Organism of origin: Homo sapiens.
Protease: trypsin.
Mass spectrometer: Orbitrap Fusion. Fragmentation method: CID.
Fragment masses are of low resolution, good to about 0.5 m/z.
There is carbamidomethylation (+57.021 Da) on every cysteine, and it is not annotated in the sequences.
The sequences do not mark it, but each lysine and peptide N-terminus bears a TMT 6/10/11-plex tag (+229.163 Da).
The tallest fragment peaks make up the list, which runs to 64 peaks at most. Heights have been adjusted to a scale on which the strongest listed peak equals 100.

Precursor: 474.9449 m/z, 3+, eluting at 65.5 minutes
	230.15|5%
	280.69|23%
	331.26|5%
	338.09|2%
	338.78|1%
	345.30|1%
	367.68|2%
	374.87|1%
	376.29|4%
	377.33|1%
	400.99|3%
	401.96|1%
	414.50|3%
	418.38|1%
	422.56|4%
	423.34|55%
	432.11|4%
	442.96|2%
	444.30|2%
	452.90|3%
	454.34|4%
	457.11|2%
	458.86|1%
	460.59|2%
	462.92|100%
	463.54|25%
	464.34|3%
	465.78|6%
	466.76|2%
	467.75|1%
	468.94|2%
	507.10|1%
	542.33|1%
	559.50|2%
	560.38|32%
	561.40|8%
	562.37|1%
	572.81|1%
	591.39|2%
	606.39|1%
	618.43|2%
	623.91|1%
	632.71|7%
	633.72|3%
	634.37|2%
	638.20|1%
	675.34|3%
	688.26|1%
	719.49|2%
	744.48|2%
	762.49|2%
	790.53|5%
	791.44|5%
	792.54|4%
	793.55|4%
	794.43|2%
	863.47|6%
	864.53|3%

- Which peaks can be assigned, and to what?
  y1 (376.29); y2 (463.54); y3 (560.38); y3 2+ (280.69); b1 (331.26); b5 (675.34); b6 (762.49); b7 (863.47); b7-H2O 2+ (423.34); y1 13C (377.33); y2 13C (464.34); y3 13C (561.40); b7 13C (864.53)

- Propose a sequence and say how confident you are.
  TSSAVSTPSK
Confidence: 99%
Could also be: none in contention

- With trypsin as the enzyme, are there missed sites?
  None present.